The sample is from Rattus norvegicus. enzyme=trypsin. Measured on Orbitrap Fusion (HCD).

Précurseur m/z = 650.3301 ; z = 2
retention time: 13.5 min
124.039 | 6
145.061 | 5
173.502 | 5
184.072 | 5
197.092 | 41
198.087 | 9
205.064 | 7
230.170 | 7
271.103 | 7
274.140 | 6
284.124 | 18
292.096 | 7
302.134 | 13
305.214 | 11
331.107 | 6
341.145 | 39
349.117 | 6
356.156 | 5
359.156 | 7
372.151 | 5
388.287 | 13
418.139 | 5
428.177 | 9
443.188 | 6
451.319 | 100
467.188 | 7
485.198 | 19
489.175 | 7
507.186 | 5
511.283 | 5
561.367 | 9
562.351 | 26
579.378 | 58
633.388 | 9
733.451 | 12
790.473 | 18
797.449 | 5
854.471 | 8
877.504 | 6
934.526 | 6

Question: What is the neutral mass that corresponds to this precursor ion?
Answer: Mass (neutral) 1298.646 Da, computed as (m/z − 1.00728) × 2.

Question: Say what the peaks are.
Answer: y1+ at 451.319, y2+ at 579.378, y4+ at 797.449, y5+ at 854.471, b3+ at 302.134, b4+ at 359.156, y2-H2O+ at 561.367, y2-NH3+ at 562.351, y3-NH3+ at 633.388, y4-CH4SO+ at 733.451, y5-CH4SO+ at 790.473, y6-CH4SO+ at 877.504, y7-CH4SO+ at 934.526, b2-H2O+ at 197.092, b3-H2O+ at 284.124, b4-H2O+ at 341.145, b5-H2O+ at 428.177, b6-H2O+ at 485.198, a3+ at 274.140, internal SG at 145.061, internal GM[+15.9949] at 205.064, internal SGM[+15.9949] at 292.096, internal GSGM[+15.9949] at 349.117, cleaved tag at 305.214

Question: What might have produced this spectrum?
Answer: [+42.0106]-TASGSGM[+15.9949]AQK[+304.2071]
Confidence: high, 99%

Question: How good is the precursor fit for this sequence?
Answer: The computed m/z is 650.3303; the error is therefore -0.4 ppm.

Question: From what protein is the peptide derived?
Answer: COP9 signalosome complex subunit 5 (Cops5, F7EUU4), residues 57 to 66.

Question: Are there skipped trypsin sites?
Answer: No site was missed.